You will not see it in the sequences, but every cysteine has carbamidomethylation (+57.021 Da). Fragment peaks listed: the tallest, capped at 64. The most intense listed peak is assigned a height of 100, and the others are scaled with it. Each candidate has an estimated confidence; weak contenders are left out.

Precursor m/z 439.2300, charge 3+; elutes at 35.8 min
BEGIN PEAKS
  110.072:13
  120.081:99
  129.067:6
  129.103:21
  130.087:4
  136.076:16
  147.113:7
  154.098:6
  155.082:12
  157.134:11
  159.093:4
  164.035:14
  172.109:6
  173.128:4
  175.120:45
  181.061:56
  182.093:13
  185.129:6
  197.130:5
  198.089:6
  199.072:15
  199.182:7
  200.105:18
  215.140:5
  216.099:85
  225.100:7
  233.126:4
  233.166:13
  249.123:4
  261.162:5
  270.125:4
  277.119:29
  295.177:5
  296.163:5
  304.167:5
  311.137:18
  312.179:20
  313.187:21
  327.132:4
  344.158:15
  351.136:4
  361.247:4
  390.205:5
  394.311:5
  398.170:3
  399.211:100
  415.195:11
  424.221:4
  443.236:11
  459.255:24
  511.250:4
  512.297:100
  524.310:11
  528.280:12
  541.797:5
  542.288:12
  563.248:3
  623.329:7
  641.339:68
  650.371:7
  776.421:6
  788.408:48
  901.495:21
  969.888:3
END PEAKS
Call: SQQALFELSHR
Probability: 99%
Modified residues: none
Formula: C57H90N18O18
Theoretical neutral mass: 1314.6680 Da
Intensity explained: 73%
Measured neutral mass: 1314.668 Da
Identified fragments:
175.120,y1+
312.179,y2+
399.211,y3+
512.297,y4+
641.339,y5+
788.408,y6+
901.495,y7+
216.099,b2+
344.158,b3+
415.195,b4+
528.280,b5+
623.329,y5-H2O+
541.797,y9-H2O++
542.288,y9-NH3++
198.089,b2-H2O+
199.072,b2-NH3+
327.132,b3-NH3+
398.170,b4-NH3+
511.250,b5-NH3+
157.134,internal-AL-CO
172.109,internal-QA-CO
185.129,internal-AL
200.105,internal-QA
225.100,internal-SH
233.166,internal-LF-CO
249.123,internal-FE-CO
261.162,internal-LF
277.119,internal-FE
313.187,internal-QAL
390.205,internal-LFE
110.072,Imm-H
120.081,Imm-F

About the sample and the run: The biological source of the sample is Homo sapiens. The fragmentation method was HCD.